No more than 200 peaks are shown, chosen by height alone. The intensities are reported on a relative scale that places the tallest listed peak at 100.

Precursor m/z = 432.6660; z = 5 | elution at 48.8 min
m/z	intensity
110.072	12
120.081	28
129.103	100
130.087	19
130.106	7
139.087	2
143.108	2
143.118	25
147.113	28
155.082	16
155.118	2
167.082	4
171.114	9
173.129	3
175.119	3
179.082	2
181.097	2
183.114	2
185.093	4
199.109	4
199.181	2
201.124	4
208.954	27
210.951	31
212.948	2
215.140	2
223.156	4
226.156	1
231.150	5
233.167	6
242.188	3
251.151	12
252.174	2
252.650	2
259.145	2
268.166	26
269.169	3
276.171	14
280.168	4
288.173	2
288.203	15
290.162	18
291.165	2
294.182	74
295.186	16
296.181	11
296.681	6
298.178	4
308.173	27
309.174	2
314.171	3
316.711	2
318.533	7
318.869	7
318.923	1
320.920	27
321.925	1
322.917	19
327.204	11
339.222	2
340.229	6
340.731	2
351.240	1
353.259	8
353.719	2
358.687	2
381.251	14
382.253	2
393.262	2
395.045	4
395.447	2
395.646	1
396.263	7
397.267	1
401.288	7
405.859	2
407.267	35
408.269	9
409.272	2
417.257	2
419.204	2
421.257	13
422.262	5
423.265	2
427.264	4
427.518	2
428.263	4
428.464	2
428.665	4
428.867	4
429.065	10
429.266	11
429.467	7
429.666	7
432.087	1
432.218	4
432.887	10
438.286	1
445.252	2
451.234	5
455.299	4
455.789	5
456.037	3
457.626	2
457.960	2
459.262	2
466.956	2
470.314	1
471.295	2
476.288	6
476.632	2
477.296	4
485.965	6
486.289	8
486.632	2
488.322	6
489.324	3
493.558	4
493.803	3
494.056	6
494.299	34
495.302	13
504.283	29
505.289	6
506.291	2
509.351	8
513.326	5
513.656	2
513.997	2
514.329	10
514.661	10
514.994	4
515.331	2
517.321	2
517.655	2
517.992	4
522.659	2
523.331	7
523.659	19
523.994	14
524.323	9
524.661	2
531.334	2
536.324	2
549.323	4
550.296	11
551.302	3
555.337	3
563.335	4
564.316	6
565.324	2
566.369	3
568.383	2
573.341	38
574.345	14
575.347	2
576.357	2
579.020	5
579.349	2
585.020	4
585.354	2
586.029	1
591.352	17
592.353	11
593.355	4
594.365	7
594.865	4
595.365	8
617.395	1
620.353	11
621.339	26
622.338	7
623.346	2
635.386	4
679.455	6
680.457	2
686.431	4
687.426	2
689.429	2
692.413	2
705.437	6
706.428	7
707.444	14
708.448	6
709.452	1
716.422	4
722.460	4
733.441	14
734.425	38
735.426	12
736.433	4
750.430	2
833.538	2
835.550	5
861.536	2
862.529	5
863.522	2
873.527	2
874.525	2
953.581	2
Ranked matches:
1) GLHLQ(deam)ALKPTKPGLLPSLFK	near certain, 98%
Mods: deamidation on Q5
Chemical formula: C103H171N25O25
Calculated mass: 2158.2878 Da
Precursor mass error: +2.7 ppm
Matched intensity: 62%
Bond coverage: 13 of 19
Protein's organism: Homo sapiens
Measured neutral mass: 2158.294 Da
Peak annotations:
- 147.113: y1+
- 294.182: y2+
- 407.267: y3+
- 494.299: y4+
- 591.352: y5+
- 296.181: y5++
- 171.114: b2+
- 308.173: b3+
- 421.257: b4+
- 550.296: b5+
- 621.339: b6+
- 734.425: b7+
- 429.266: b12+++
- 485.965: b14+++
- 523.659: b15+++
- 585.020: b17+++
- 129.103: y1-H2O+
- 130.087: y1-NH3+
- 276.171: y2-H2O+
- 476.288: y4-H2O+
- 573.341: y5-H2O+
- 686.431: y6-H2O+
- 953.581: y9-H2O+
- 290.162: b3-H2O+
- 143.118: a2+
- 393.262: a4+
- 706.428: a7+
- 429.065: p-H2O^5
- 155.082: int PG
- 167.082: int PS-H2O
- 173.129: int SL-CO
- 181.097: int PT-H2O
- 183.114: int SL-H2O
- 185.093: int PS
- 199.109: int PT
- 201.124: int SL
- 223.156: int LH-CO
- 226.156: int KP
- 242.188: int LK
- 251.151: int LH
- 268.166: int PGL
- 280.168: int LPS-H2O
- 298.178: int LPS
- 314.171: int LQ(deam)A
- 327.204: int KPT
- 381.251: int PGLL
- 396.263: int KPGL
- 451.234: int HLQ(deam)A
- 455.299: int KPTK
- 594.365: int PTKPGL
- 110.072: immonium H
- 120.081: immonium F
- 130.106: y1-H2O+ iso1
- 269.169: int PGL iso1
- 291.165: b3-H2O+ iso1
- 295.186: y2+ iso1
- 296.681: y5++ iso1
- 309.174: b3+ iso1
- 382.253: int PGLL iso1
- 397.267: int KPGL iso1
- 408.269: y3+ iso1
- 409.272: y3+ iso2
- 422.262: b4+ iso1
- 423.265: b4+ iso2
- 495.302: y4+ iso1
- 523.994: b15+++ iso1
- 551.302: b5+ iso1
- 574.345: y5-H2O+ iso1
- 575.347: y5-H2O+ iso2
- 585.354: b17+++ iso1
- 592.353: y5+ iso1
- 593.355: y5+ iso2
- 622.338: b6+ iso1
- 623.346: b6+ iso2
- 735.426: b7+ iso1
- 736.433: b7+ iso2

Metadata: Sample: Homo sapiens. The digesting enzyme was trypsin. How were the ions fragmented? By HCD.